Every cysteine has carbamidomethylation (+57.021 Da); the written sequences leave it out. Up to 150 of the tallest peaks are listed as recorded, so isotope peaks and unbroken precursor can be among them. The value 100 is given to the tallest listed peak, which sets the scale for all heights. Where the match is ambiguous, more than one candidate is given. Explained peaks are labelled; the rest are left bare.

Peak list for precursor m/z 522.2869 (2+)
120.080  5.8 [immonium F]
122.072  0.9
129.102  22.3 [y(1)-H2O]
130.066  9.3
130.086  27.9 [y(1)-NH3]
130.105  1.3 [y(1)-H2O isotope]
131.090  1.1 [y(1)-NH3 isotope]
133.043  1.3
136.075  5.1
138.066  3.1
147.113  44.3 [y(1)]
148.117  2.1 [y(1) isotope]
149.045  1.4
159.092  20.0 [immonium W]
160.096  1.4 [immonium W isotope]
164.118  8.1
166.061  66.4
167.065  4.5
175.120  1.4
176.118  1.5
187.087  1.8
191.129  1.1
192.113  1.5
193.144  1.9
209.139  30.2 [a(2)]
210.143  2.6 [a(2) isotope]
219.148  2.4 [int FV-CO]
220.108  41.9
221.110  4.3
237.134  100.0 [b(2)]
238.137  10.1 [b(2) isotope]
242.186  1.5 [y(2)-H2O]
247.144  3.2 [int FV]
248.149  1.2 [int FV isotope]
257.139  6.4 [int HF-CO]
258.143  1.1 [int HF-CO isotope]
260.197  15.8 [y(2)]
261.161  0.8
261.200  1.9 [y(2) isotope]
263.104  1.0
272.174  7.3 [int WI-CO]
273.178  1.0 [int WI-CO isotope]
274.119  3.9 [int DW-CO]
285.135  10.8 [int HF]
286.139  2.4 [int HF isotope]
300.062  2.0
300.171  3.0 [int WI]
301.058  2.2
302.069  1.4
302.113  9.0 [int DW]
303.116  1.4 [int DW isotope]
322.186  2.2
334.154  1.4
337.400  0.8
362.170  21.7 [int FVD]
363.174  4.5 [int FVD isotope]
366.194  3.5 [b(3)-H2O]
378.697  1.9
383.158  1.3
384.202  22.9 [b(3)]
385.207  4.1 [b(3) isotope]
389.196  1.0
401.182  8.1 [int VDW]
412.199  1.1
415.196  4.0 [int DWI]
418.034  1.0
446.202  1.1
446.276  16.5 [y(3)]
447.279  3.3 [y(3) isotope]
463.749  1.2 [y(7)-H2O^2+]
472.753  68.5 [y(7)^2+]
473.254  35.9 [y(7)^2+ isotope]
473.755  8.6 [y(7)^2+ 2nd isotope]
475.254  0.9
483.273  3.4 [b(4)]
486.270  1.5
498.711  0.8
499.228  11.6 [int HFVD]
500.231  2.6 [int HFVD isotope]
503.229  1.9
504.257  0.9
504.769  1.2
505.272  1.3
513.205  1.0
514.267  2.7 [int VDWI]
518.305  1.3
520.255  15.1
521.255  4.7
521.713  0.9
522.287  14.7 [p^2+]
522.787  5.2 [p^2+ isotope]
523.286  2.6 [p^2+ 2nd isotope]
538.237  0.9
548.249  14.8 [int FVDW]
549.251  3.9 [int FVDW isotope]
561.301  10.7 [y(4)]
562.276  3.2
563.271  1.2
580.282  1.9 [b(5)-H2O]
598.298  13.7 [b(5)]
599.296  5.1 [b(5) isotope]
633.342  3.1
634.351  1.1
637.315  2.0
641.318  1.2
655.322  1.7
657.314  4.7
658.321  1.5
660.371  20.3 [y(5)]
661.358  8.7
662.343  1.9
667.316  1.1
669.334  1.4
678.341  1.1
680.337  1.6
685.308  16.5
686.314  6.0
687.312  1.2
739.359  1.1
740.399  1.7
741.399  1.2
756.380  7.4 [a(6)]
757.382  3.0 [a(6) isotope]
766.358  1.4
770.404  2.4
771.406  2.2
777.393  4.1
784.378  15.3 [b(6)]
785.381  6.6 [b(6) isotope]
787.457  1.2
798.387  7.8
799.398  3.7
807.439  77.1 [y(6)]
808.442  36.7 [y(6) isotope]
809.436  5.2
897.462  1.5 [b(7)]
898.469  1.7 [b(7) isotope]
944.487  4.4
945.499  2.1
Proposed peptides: {"VHFVDWIK": 0.99}
Mods: none
Formula: C52H74N12O11
Theoretical neutral mass: 1042.5600 Da
Share of listed intensity explained: 73%
Backbone bonds with an ion: 7 of 7
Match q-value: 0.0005
Observed mass: 1042.559 Da
Cleavage: one end was not made by the enzyme

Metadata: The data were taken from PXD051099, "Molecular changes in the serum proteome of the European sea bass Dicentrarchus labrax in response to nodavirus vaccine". Sample organism: Dicentrarchus labrax. The peptides come from proteins digested with trypsin. Data acquired on Orbitrap Exploris 480.